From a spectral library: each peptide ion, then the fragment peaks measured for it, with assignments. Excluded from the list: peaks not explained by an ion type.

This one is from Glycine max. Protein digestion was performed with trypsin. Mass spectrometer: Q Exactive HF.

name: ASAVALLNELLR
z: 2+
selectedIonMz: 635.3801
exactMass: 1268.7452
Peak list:
102.055 <8> immonium E, 141.065 <9> b2-H2O,
143.117 <19> int. AV-CO, 171.112 <18> int. AV,
175.118 <38> y1, 185.128 <7> int. AL,
212.102 <88> b3-H2O, 227.176 <6> int. LL,
230.112 <36> b3, 240.133 <7> int. SAV-H2O,
258.143 <6> int. SAV, 288.201 <7> y2,
301.185 <20> a4, 329.180 <18> b4,
357.176 <6> int. LNE, 401.285 <7> y3,
644.371 <35> y5, 757.453 <44> y6,
870.538 <37> y7, 941.573 <100> y8,
1040.637 <8> y9
END
Confidence: 0.99

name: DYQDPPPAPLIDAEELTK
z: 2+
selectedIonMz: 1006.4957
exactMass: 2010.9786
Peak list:
147.113 <9> y1, 183.148 <8> int. PL-CO,
195.112 <11> int. PP, 211.143 <7> int. PL,
244.092 <49> int. QD, 248.160 <13> y2,
251.103 <57> a2, 266.149 <15> int. PPA,
279.098 <10> b2, 292.127 <12> int. YQ,
361.247 <9> y3, 363.203 <29> int. PPPA,
407.155 <8> b3, 490.288 <8> y4,
564.811 <14> y10 2+, 690.369 <15> y6,
697.384 <100> y13 2+, 745.908 <89> y14 2+,
805.394 <32> y7, 918.481 <11> y8,
1128.607 <45> y10, 1296.711 <50> y12,
1393.763 <52> y13, 1490.799 <51> y14
END
Confidence: 0.99